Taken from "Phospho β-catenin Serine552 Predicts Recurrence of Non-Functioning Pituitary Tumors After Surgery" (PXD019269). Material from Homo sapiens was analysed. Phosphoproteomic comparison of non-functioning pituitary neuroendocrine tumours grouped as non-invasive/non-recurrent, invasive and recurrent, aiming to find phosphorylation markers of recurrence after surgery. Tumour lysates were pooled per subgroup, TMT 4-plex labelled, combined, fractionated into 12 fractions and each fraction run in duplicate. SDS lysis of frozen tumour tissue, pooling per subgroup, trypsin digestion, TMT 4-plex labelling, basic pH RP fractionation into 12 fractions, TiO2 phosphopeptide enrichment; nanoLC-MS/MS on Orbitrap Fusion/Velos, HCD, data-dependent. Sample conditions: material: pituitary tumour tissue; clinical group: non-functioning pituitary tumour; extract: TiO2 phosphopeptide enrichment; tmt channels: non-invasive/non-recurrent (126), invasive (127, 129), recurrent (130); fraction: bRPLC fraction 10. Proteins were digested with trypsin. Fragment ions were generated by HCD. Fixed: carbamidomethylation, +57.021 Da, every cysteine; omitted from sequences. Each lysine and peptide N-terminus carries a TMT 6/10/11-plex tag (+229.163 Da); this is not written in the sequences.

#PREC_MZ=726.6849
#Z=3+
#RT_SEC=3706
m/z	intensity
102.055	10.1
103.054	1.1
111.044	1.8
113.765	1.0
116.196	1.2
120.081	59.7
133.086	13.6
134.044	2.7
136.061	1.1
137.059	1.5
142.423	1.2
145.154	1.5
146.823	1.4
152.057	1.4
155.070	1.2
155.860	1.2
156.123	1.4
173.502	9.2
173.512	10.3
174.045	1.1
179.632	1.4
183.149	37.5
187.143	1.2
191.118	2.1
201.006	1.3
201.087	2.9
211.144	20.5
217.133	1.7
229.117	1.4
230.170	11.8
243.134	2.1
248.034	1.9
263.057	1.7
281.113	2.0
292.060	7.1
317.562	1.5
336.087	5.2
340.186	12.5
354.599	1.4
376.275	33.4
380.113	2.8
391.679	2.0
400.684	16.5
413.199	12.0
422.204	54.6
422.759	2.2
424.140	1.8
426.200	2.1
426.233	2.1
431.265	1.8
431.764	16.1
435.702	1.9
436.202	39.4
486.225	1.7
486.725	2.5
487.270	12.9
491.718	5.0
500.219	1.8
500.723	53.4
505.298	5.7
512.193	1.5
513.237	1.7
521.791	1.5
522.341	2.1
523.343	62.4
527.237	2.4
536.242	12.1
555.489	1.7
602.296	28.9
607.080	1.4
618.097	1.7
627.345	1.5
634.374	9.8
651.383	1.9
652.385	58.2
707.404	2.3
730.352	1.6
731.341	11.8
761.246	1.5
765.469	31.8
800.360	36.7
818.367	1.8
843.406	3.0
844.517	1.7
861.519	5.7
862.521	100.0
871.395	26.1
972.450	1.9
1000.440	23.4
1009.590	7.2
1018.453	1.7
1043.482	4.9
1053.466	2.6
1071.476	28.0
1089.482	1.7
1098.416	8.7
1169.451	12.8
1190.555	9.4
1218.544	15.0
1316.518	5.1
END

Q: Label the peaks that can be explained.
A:
- 862.52: y5
- 523.34: y2
- 120.08: imm(F)
- 652.39: y3
- 183.15: internal-PL-CO
- 800.36: b6-H3PO4
- 376.28: y1
- 765.47: y4
- 602.30: b4
- 1071.48: b9-H3PO4
- 871.40: b7-H3PO4
- 1000.44: b8-H3PO4
- 211.14: internal-PL
- 431.76: y5^2
- 1218.54: b10-H3PO4
- 487.27: b3
- 1169.45: b9
- 340.19: internal-PLE
- 230.17: intact tag
- 731.34: b5
- 102.06: imm(E)
- 634.37: y3-H2O
- 1098.42: b8
- 1009.59: y6
- 505.30: y6^2
- 1316.52: b10
- 201.09: internal-AE
- 422.76: y5-H2O^2
- 243.13: internal-LE
- 844.52: y5-H2O

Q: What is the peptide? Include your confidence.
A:
  GAEDES(+79.97)AEAFPLEFK (secure, 99%)

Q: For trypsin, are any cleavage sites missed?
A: No missed cleavages.